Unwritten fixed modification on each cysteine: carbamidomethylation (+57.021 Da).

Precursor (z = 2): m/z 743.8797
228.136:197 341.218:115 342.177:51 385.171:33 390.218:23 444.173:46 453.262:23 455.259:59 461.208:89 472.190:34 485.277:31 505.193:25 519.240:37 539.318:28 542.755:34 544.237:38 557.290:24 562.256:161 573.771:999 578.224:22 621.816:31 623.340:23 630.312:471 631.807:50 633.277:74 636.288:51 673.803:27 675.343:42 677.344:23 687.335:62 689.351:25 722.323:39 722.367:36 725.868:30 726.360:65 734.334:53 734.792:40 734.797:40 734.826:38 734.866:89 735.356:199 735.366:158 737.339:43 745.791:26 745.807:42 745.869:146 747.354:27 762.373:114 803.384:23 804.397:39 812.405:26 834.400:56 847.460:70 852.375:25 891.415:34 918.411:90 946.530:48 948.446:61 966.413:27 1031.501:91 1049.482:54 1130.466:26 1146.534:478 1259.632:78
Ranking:
- LNLPTGESLTGNDR, 99%
Modified residues: none | Elemental formula: C61H103N19O24 | Theoretical neutral mass: 1485.7423 Da | Precursor error: +1.7 ppm | Intensity explained: 61%
Fragment matches:
m/z 573.77: y11++
m/z 1146.53: y11
m/z 630.31: y12++
m/z 228.14: b2
m/z 562.26: y5
m/z 735.37: precursor-NH3++
m/z 341.22: b3
m/z 762.37: y7
m/z 461.21: y4
m/z 734.87: precursor-H2O++
m/z 1259.63: y12
m/z 687.34: y13++
m/z 948.45: y9
m/z 1049.48: y10
m/z 675.34: y6
m/z 891.42: y8
m/z 385.17: PTGE internal
m/z 539.32: b5
m/z 812.41: b8

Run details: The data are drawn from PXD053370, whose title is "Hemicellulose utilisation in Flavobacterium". The analysed material came from Flavobacterium sp. F52. Conditions of this sample: material: whole cells; medium: minimal A medium with glucose. Digestion was done with trypsin. Instrument = Orbitrap Fusion.